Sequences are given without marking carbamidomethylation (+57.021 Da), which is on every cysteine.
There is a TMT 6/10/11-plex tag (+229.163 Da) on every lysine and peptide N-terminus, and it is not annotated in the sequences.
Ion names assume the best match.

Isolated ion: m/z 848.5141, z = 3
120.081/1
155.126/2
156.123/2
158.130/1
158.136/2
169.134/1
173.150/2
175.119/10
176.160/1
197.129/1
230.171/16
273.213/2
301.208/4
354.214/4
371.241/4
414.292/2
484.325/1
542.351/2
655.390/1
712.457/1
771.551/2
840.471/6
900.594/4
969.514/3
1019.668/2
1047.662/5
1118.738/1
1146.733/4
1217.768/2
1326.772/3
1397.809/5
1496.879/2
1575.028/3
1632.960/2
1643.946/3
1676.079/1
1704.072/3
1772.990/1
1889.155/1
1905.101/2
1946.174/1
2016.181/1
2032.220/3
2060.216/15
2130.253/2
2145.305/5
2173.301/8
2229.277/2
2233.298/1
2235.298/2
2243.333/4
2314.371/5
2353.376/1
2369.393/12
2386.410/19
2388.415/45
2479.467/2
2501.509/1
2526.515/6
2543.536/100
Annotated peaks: y1 = 175.119 | y3 = 371.241 | y4 = 484.325 | y6 = 655.390 | y8 = 840.471 | y9 = 969.514 | y10 = 1326.772 | y11 = 1397.809 | y12 = 1496.879 | y13 = 1643.946 | y14 = 1772.990 | y15 = 2130.253 | y16 = 2243.333 | b1 = 301.208 | b2 = 414.292 | b3 = 771.551 | b4 = 900.594 | b5 = 1047.662 | b6 = 1146.733 | b7 = 1217.768 | b8 = 1575.028 | b9 = 1704.072 | b11 = 1889.155 | b12 = 1946.174 | b13 = 2060.216 | b14 = 2173.301 | y3-NH3 = 354.214 | a1 = 273.213 | a5 = 1019.668 | a6 = 1118.738 | a9 = 1676.079 | a13 = 2032.220 | a14 = 2145.305 | parent = 2543.536 | imm. F = 120.081 | cleaved tag = 230.171
ID: ALKEFVAKEGQGNLPVR
Assignment confidence: near certain
Runners-up: none
Mods: only the fixed ones
Chemical formula: C107[13C]12H198N27[15N]3O30
Calculated mass: 2542.5204 Da
Mass error: +0.0 ppm
Backbone bonds with an ion: 14 of 16
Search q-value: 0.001
Residues whose order the peaks leave open: G10-Q11, P15-V16

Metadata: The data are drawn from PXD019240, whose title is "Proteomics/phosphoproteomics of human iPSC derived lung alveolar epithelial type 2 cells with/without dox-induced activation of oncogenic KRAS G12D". Taxon: Homo sapiens. The sample: strain: iPSC line with NKX2-1 GFP and SFTPC tdTomato reporters; material: iPSC-derived alveolar epithelial type 2 cells; genotype: doxycycline-inducible KRAS G12D in AAVS1; extract: whole proteome; tmt mix: doxycycline vs vehicle. For digestion, trypsin was used. Note that the instrument was Q Exactive HF-X. Peaks come from MaxQuant's processed lists, in which most multiply charged fragments are given as 1+.